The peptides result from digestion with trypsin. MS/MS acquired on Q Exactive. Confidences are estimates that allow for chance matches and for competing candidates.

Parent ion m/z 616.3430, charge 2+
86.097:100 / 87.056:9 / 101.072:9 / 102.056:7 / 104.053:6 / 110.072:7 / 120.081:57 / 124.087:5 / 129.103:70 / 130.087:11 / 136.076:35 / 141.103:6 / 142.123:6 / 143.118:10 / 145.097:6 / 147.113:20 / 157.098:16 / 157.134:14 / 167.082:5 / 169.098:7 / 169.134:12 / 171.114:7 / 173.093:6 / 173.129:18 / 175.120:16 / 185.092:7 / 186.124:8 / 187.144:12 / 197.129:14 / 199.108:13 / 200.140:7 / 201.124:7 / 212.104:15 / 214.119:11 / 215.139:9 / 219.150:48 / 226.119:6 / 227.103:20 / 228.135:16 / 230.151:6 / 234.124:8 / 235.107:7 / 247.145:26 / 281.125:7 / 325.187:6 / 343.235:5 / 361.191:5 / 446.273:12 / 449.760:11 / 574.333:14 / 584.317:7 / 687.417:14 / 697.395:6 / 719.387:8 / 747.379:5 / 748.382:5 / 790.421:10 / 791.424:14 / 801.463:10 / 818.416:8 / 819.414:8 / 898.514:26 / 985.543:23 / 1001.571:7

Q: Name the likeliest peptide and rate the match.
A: VFSPNLQTVRA - 99%

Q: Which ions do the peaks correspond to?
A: {"446.273": "y4", "574.333": "y5", "687.417": "y6", "801.463": "y7", "898.514": "y8", "449.760": "y8(2+)", "985.543": "y9", "247.145": "b2", "219.150": "a2", "325.187": "PNL internal", "86.097": "immonium L/I", "87.056": "immonium N", "101.072": "immonium Q", "120.081": "immonium F"}

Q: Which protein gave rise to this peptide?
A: Large ribosomal subunit protein bL28 (rpmB, A0A0K2GBJ7), residues 28 to 38.